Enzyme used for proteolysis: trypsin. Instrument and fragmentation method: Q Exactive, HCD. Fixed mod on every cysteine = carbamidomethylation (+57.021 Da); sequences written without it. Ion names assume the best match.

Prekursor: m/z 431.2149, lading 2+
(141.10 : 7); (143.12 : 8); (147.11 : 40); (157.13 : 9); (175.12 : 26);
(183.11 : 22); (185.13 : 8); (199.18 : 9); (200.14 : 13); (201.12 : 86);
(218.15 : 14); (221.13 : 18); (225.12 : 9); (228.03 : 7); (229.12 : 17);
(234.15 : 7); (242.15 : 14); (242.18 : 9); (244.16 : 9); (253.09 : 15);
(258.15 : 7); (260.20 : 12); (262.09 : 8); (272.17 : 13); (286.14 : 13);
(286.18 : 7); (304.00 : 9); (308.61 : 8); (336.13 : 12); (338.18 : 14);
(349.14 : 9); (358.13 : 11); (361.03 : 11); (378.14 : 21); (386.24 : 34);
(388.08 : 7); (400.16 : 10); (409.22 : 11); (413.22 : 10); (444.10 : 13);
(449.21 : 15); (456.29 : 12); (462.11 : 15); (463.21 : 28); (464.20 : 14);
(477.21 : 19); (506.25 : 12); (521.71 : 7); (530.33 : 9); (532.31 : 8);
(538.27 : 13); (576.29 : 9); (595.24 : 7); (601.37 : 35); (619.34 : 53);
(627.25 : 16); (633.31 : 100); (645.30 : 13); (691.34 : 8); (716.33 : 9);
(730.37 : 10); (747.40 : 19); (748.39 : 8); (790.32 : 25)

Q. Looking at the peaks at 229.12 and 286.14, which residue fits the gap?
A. A gap of 57.02 fits glycine (G), residue mass 57.02.

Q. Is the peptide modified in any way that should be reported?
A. No, none to report.

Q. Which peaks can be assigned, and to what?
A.
633.31  y5
201.12  a2
463.21  y3
175.12  y1
229.12  b2
286.14  b3
576.29  y4
258.15  a3

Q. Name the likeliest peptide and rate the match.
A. DLGIQCR
How sure: fairly confident
Next best: n/a

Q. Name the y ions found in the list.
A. y1, y3, y4 and y5.

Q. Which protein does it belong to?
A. Elongator complex protein 3 (ELP3, Q2KJ61), residues 393 to 399.

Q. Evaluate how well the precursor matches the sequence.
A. The calculated value is m/z 431.2160, and the resulting error is -2.5 ppm.